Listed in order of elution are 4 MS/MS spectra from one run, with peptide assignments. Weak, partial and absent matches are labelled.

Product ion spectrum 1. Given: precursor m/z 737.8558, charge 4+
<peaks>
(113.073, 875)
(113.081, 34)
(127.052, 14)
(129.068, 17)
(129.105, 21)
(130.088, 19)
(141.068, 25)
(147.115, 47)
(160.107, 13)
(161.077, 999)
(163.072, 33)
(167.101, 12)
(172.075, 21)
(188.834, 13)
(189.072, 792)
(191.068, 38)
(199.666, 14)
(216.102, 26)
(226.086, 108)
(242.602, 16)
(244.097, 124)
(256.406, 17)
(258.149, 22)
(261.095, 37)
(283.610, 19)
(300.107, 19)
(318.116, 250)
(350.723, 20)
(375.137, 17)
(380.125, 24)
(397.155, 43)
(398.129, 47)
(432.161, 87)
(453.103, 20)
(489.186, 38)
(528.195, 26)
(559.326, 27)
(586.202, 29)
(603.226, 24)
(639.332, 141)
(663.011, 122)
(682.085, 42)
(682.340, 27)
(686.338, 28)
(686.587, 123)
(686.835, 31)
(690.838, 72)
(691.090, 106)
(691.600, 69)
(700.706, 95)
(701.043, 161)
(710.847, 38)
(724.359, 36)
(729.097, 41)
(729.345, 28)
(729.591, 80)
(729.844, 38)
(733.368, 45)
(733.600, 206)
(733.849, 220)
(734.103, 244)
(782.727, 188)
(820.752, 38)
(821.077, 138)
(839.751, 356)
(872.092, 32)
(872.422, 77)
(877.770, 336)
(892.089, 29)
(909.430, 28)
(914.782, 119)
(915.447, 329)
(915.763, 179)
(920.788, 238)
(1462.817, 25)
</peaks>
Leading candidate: GMENGNMDLASQEKERLEEKQREAR (0.90)
Mods: none
Elemental formula: C117H198N40O45S2
Calculated monoisotopic mass: 2947.3876 Da
Error: +2.2 ppm
Peaks accounted for: 161.08 (a2), 189.07 (b2), 226.09 (internal EN-H2O), 244.10 (internal EN), 258.15 (internal EK), 261.10 (internal ME), 300.11 (b3-H2O), 318.12 (b3), 375.14 (internal MEN), 432.16 (b4), 489.19 (b5), 586.20 (b6-NH3), 603.23 (b6), 639.33 (y15^3), 663.01 (y16^3), 690.84 (y23^4), 691.09 (y23^4 13C), 700.71 (y17^3), 701.04 (y17^3 13C), 733.37 (precursor-H2O^4), 733.60 (precursor-NH3^4), 733.85 (precursor-NH3^4 13C), 734.10 (precursor-NH3^4 13C2), 782.73 (y19^3), 820.75 (y20^3), 839.75 (y21^3), 877.77 (y22^3), 920.79 (y23^3)

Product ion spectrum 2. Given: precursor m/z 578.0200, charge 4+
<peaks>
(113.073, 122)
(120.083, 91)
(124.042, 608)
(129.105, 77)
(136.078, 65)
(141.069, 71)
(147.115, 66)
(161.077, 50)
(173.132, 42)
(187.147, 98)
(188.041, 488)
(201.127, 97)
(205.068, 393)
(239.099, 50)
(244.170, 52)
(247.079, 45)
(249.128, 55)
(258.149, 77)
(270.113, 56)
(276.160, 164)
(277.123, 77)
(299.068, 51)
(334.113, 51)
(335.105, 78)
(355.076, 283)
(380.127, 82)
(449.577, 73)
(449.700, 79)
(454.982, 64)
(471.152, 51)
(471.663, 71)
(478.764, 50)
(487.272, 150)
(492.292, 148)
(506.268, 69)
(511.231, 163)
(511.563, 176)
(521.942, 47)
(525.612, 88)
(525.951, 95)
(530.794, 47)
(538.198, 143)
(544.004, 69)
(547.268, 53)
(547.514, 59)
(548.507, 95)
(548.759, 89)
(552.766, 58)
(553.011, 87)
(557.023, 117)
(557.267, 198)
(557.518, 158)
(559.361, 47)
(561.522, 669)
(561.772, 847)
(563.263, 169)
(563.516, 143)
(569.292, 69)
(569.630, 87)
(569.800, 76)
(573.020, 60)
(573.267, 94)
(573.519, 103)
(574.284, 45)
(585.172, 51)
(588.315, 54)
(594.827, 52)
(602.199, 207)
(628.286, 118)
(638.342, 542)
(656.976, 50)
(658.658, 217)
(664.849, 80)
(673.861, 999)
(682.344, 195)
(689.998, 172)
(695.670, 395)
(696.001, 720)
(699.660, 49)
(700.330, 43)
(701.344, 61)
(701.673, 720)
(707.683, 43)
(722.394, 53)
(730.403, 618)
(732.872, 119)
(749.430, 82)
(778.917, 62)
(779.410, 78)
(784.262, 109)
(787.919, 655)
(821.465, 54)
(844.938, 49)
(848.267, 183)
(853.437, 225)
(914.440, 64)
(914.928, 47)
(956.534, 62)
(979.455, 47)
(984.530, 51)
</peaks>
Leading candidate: GMEN(deam)GNMDLASQEKERLEEK (0.80); else GMENGN(deam)MDLASQEKERLEEK (0.10)
Same sequence; the site is what is uncertain.
Peaks accounted for, taking the likeliest candidate: 129.11 (y1-H2O), 147.12 (y1), 161.08 (a2), 258.15 (y2-H2O), 276.16 (y2), 449.58 (y11^3), 487.27 (y12^3), 525.61 (y13^3), 525.95 (y13^3 13C), 530.79 (y8^2), 569.29 (y14^3), 569.63 (y14^3 13C), 573.52 (precursor-H2O^4), 594.83 (y9^2), 638.34 (y10^2), 664.85 (y11-H2O^2), 673.86 (y11^2), 707.68 (y18^3), 730.40 (y12^2), 778.92 (y13-H2O^2), 779.41 (y13-NH3^2), 787.92 (y13^2), 853.44 (y14^2)

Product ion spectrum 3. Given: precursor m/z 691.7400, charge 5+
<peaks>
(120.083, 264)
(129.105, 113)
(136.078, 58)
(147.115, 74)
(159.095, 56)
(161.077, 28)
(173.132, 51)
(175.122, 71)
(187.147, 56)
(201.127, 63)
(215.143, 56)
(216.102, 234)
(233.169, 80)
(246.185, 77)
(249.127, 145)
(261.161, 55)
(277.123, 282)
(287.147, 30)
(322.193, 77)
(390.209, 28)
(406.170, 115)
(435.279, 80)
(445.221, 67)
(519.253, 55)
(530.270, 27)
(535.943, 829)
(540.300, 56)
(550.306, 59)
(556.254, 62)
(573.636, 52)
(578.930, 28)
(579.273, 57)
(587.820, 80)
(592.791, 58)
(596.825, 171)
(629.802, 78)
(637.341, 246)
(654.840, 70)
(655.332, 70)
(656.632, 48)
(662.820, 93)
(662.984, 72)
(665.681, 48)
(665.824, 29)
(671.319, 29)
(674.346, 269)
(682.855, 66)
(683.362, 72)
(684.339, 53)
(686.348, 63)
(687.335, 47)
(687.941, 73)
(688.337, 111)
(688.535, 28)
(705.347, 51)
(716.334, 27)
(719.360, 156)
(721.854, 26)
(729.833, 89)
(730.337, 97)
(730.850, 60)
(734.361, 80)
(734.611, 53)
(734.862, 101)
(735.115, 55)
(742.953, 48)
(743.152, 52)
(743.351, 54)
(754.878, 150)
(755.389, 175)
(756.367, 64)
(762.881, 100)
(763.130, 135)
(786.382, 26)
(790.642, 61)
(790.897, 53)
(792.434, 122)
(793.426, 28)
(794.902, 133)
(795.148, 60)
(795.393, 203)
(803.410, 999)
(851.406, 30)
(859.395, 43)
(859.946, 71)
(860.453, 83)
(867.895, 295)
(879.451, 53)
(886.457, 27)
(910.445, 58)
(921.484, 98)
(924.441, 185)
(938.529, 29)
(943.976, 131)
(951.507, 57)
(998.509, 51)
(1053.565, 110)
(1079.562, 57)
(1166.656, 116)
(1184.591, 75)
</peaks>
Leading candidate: PEDLM(ox)DSKLRC(cam)VFELPAENDKPHDVEINK (0.90)
Mods: oxidation on M5 and carbamidomethylation on C11
Elemental formula: C148H236N40O51S2
Calculated monoisotopic mass: 3453.6545 Da
Error: +2.6 ppm
Peaks accounted for: 120.08 (Imm-F), 129.11 (y1-H2O), 147.12 (y1), 261.16 (y2), 390.21 (internal FEL), 535.94 (y14^3), 540.30 (y9^2), 573.64 (y15^3), 592.79 (b10-NH3^2), 654.84 (y11^2), 665.68 (y17^3), 688.34 (precursor-NH3^5), 688.54 (precursor-NH3^5 13C), 716.33 (b18^3), 719.36 (y12^2), 721.85 (b12-H2O^2), 730.85 (b12^2), 754.88 (y13^2), 794.90 (y14-NH3^2), 795.39 (b13-H2O^2), 803.41 (y14^2), 859.95 (y15^2), 860.45 (y15^2 13C), 951.51 (y8), 1184.59 (b10-NH3)

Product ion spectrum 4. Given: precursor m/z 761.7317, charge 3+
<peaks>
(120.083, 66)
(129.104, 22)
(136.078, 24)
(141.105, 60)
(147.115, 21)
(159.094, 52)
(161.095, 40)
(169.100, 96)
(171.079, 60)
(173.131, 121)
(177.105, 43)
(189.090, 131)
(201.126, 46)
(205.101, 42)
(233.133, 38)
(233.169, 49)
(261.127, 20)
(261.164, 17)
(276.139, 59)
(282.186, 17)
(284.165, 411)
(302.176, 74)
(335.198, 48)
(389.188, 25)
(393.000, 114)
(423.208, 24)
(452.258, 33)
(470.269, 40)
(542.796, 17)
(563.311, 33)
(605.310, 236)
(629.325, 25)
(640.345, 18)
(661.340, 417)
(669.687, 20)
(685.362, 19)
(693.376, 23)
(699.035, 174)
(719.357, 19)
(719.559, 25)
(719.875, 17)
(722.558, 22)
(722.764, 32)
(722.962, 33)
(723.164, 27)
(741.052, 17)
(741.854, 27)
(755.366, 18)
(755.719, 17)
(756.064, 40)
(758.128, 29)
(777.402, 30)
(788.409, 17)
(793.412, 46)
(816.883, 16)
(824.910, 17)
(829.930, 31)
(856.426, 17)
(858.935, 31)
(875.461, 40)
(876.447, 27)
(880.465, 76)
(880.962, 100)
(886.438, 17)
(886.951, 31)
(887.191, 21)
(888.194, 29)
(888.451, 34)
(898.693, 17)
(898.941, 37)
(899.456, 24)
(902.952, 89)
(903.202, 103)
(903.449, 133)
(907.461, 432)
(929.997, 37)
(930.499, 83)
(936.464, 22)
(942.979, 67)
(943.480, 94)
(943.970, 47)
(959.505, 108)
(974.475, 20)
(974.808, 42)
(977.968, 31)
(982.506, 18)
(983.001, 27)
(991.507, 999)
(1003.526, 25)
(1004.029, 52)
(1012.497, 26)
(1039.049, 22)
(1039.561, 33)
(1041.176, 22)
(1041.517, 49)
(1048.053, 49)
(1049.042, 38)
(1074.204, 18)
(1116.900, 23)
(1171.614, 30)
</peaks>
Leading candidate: TSLPAPMFSRSDFSVWTILK (0.90)
Mods: none
Elemental formula: C106H163N25O29S
Calculated monoisotopic mass: 2282.1769 Da
Error: -1.6 ppm
Peaks accounted for: 120.08 (Imm-F), 147.12 (y1), 159.09 (Imm-W), 161.10 (a2), 171.08 (b2-H2O), 189.09 (b2), 284.17 (b3-H2O), 302.18 (b3), 452.26 (b5-H2O), 470.27 (b5), 661.34 (y17^3), 699.04 (y18^3), 719.36 (b13^2), 719.88 (y12^2), 755.72 (precursor-H2O^3), 756.06 (precursor-NH3^3), 793.41 (y13^2), 858.94 (y14^2), 898.94 (y15-NH3^2), 907.46 (y15^2), 942.98 (y16^2), 943.48 (y16^2 13C), 982.51 (y17-H2O^2), 983.00 (y17-NH3^2), 991.51 (y17^2), 1012.50 (b18^2), 1039.05 (y18-H2O^2), 1039.56 (y18-NH3^2), 1048.05 (y18^2)

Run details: The sample analysed here came from Homo sapiens. Proteins were cut into peptides with trypsin. Acquired with HCD fragmentation.